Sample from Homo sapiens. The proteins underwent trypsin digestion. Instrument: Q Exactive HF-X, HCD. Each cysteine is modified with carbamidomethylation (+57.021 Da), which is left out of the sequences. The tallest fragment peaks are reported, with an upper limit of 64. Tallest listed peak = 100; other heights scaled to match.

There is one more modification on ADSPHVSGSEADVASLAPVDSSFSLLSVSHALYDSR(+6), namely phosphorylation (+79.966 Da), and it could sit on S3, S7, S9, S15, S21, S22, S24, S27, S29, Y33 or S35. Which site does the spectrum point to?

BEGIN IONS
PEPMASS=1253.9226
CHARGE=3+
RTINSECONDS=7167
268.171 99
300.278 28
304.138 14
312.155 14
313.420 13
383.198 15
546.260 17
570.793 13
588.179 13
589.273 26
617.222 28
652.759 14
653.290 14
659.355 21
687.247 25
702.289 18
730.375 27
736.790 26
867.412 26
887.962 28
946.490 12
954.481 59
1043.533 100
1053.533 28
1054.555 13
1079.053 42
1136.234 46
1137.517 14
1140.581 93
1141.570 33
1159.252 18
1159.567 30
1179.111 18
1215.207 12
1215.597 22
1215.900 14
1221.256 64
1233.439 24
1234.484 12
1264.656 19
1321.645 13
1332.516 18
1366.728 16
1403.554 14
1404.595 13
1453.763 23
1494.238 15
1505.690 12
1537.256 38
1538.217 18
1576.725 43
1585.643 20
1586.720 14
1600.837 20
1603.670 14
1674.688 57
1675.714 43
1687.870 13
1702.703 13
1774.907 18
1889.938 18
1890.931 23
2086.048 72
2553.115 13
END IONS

The modification must be on S3, not on S7, to fit b5 at 588.179, b6 at 687.247 and y30++ at 1537.256. The ion evidence from b5 at 588.179, b6 at 687.247 and y30++ at 1537.256 matches a modified S3 and not a modification on S9. For b12++ at 617.222, b6 at 687.247 and y30++ at 1537.256, S3 gives a match and placement on S15 gives none. S3 carries the modification: ADS(ph)PHVSGSEADVASLAPVDSSFSLLSVSHALYDSR(+6).

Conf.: 99%
Assigned peaks:
m/z 268.17: y2
m/z 312.16: internal-PVD
m/z 383.20: y3
m/z 546.26: y4
m/z 570.79: y10++
m/z 588.18: b5
m/z 589.27: b6-H3PO4
m/z 617.22: b12++
m/z 653.29: b14-H3PO4++
m/z 659.36: y5
m/z 687.25: b6
m/z 702.29: b14++
m/z 730.38: y6
m/z 736.79: b15-H2O++
m/z 887.96: y16++
m/z 954.48: y8
m/z 1043.53: y19++
m/z 1053.53: y9
m/z 1079.05: y20++
m/z 1136.23: y33+++
m/z 1140.58: y10
m/z 1179.11: y22++
m/z 1221.26: parent-H3PO4+++
m/z 1233.44: b12
m/z 1332.52: b13
m/z 1366.73: y12
m/z 1403.55: b14
m/z 1453.76: y13
m/z 1505.69: b16-H3PO4
m/z 1537.26: y30++
m/z 1576.73: b17-H3PO4
m/z 1585.64: b16-H2O
m/z 1600.84: y14
m/z 1603.67: b16
m/z 1674.69: b17
m/z 1687.87: y15
m/z 1774.91: y16
m/z 1889.94: y17
m/z 1890.93: y17 iso1
m/z 2086.05: y19